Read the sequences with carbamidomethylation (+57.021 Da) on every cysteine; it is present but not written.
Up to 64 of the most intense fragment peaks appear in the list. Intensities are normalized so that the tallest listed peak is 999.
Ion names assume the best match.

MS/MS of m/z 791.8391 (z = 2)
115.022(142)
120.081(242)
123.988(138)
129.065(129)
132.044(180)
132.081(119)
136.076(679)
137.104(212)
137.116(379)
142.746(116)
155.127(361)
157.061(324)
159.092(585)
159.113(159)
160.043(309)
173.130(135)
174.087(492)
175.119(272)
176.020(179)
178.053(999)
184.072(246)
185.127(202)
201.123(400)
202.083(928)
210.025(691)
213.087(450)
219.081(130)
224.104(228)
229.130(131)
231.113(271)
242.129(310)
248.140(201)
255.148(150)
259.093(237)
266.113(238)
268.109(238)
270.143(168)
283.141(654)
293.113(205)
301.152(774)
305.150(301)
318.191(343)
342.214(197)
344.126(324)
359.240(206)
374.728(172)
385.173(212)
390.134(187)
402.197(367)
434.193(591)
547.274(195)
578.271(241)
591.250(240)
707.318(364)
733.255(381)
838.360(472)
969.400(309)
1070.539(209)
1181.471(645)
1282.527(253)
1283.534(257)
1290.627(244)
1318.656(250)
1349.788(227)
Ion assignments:
m/z 155.127: y1 +K[Label:13C(6)15N(2)]
m/z 318.191: y2 +Y
m/z 578.271: y4 +EM
m/z 707.318: y5 +E
m/z 838.360: y6 +M
m/z 969.400: y7 +M
m/z 1181.471: y9 +PD
m/z 591.250: y9^2
m/z 1282.527: y10 +T
m/z 202.083: b2 +NS
m/z 301.152: b3 +V
m/z 402.197: b4 +T
m/z 137.116: y1-18
m/z 184.072: b2-18
m/z 283.141: b3-18
m/z 385.173: b4-17
m/z 174.087: a2
m/z 344.126: internal PDM
m/z 390.134: internal MEE
m/z 733.255: internal PDMMEE
m/z 136.076: Y immonium
m/z 1283.534: y10 13C
Leading candidate: NSVTPDMMEEMYK[Label:13C(6)15N(2)] (99%)
Elemental formula: C59[13C]6H103N13[15N]2O24S3
Calculated monoisotopic mass: 1581.6605 Da
Backbone bonds with an ion: 9 of 12
Taxon: Homo sapiens
Precursor neutral mass: 1581.664 Da
Order not fixed by the main ion series: N1-S2, P5-D6, E10-M11

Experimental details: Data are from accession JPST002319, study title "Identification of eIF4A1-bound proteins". The sample under study is from Homo sapiens. Recorded for this sample: strain: HEK293; material: cells; extract: streptavidin pulldown; silac mix: light naive cells vs heavy SBP-tagged eIF4A1-expressing cells. Protein digestion was performed with trypsin. The data come from Q Exactive.